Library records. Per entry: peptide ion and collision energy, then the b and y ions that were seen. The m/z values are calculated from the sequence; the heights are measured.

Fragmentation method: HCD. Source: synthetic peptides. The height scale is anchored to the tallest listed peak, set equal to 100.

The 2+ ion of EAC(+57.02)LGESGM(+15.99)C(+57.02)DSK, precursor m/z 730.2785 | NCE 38
147.113[32] "y1+"; 201.087[17] "b2+"; 234.145[64] "y2+"; 349.172[28] "y3+"; 361.118[100] "b3+"
509.202[74] "y4+"; 656.238[20] "y5+"; 800.291[51] "y7+"; 986.355[62] "y9+"

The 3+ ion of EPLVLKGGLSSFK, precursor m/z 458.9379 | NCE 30
147.113[15] "y1+"; 294.181[32] "y2+"; 381.213[8] "y3+"; 412.237[58] "y8++"; 468.245[30] "y4+"
468.779[59] "y9++"; 518.313[37] "y10++"; 574.856[33] "y11++"; 581.329[4] "y5+"; 638.351[7] "y6+"
695.372[100] "y7+"; 823.467[32] "y8+"; 936.551[13] "y9+"

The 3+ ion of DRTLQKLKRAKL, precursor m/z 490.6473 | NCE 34
132.102[21] "y1+"; 260.197[5] "y2+"; 272.135[9] "b2+"; 308.219[5] "y5++"; 331.234[2] "y3+"
364.761[21] "y6++"; 373.183[17] "b3+"; 428.256[36] "b7++"; 428.808[12] "y7++"; 486.267[69] "b4+"
487.335[18] "y4+"; 492.303[3] "b8++"; 549.380[3] "y9++"; 570.354[8] "b9++"; 599.903[11] "y10++"
605.873[8] "b10++"; 614.326[65] "b5+"; 615.430[100] "y5+"; 669.920[42] "b11++"; 728.514[76] "y6+"
742.421[34] "b6+"; 855.505[2] "b7+"; 856.609[24] "y7+"; 984.668[3] "y8+"

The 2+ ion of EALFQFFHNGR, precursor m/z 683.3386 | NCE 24
175.119[3] "y1+"; 201.087[42] "b2+"; 232.140[14] "y2+"; 314.171[52] "b3+"; 346.183[36] "y3+"
453.222[18] "y7++"; 461.239[21] "b4+"; 483.242[60] "y4+"; 526.757[91] "y8++"; 583.299[72] "y9++"
589.298[15] "b5+"; 618.817[26] "y10++"; 630.311[70] "y5+"; 736.366[13] "b6+"; 777.379[100] "y6+"
883.435[9] "b7+"; 905.438[99] "y7+"; 1020.494[15] "b8+"; 1052.506[62] "y8+"; 1134.537[9] "b9+"
1165.590[12] "y9+"

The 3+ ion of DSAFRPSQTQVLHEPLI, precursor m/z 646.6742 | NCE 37
132.102[100] "y1+"; 203.066[40] "b2+"; 245.186[19] "y2+"; 274.103[6] "b3+"; 342.239[33] "y3+"
421.172[3] "b4+"; 445.212[9] "b8++"; 471.281[5] "y4+"; 495.736[6] "b9++"; 559.765[18] "b10++"
577.273[29] "b5+"; 608.340[10] "y5+"; 609.299[25] "b11++"; 665.841[5] "b12++"; 721.424[7] "y6+"
734.371[44] "b13++"; 761.358[9] "b7+"; 798.892[75] "b14++"; 820.493[6] "y7+"; 832.960[5] "y14++"
847.418[58] "b15++"; 868.478[5] "y15++"; 889.416[26] "b8+"; 903.960[7] "b16++"; 990.464[10] "b9+"
1118.522[18] "b10+"; 1217.591[22] "b11+"; 1330.675[36] "b12+"

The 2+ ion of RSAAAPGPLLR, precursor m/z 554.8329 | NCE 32
175.119[100] "y1+"; 244.140[6] "b2+"; 277.656[1] "b6++"; 288.203[5] "y2+"; 306.167[8] "b7++"
315.178[5] "b3+"; 326.711[3] "y6++"; 354.693[20] "b8++"; 386.215[7] "b4+"; 397.748[2] "y8++"
411.235[4] "b9++"; 457.252[38] "b5+"; 467.777[2] "b10++"; 611.326[55] "b7+"; 652.414[31] "y6+"
723.451[11] "y7+"; 794.488[13] "y8+"; 821.463[34] "b9+"; 865.525[17] "y9+"; 934.547[31] "b10+"
952.557[43] "y10+"